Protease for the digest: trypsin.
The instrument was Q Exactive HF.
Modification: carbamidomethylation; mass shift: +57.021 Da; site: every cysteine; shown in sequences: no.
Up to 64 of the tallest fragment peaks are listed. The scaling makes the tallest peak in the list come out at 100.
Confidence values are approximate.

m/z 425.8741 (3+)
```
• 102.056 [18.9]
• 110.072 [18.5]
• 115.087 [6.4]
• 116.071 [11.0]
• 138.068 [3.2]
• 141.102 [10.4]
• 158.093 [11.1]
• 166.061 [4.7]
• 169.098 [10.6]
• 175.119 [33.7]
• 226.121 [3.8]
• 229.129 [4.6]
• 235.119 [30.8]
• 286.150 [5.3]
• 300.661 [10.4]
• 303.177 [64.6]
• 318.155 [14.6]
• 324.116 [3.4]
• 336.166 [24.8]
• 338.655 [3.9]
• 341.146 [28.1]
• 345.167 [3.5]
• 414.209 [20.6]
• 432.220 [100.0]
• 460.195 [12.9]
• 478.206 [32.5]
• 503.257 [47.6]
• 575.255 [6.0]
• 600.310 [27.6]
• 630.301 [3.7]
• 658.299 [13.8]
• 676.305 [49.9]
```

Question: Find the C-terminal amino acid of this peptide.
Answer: Arginine, written R.

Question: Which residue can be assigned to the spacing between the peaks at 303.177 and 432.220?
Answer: For a gap of 129.043, the match is glutamate (E), with residue mass 129.043.

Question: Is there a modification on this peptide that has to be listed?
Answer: Nope.

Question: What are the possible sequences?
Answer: TPHPQDPAEGAR, 99%

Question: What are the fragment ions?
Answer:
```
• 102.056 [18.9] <imm(E)>
• 110.072 [18.5] <imm(H)>
• 115.087 [6.4] <none>
• 116.071 [11.0] <none>
• 138.068 [3.2] <none>
• 141.102 [10.4] <PA-CO internal>
• 158.093 [11.1] <y1-NH3>
• 166.061 [4.7] <none>
• 169.098 [10.6] <PA internal>
• 175.119 [33.7] <y1>
• 226.121 [3.8] <none>
• 229.129 [4.6] <y2-NH3>
• 235.119 [30.8] <PH internal>
• 286.150 [5.3] <y3-NH3>
• 300.661 [10.4] <y6^2>
• 303.177 [64.6] <y3>
• 318.155 [14.6] <b3-H2O>
• 324.116 [3.4] <none>
• 336.166 [24.8] <b3>
• 338.655 [3.9] <b6^2>
• 341.146 [28.1] <PQD internal>
• 345.167 [3.5] <none>
• 414.209 [20.6] <y4-H2O>
• 432.220 [100.0] <y4>
• 460.195 [12.9] <none>
• 478.206 [32.5] <HPQD internal>
• 503.257 [47.6] <y5>
• 575.255 [6.0] <PHPQD internal>
• 600.310 [27.6] <y6>
• 630.301 [3.7] <none>
• 658.299 [13.8] <b6-H2O>
• 676.305 [49.9] <b6>
```

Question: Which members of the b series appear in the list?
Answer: b3 and b6.

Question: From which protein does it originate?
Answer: Uncharacterized protein (PWF71_15030, A0AAJ5VAC5, Microbacterium maritypicum), residues 8 to 19; number of other genes with the same peptide: 1.

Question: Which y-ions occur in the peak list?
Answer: y1, y3, y4, y5 and y6.

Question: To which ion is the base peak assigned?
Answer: That's y4 at m/z 432.220, in other words the last 4 residues (EGAR), charge 1+.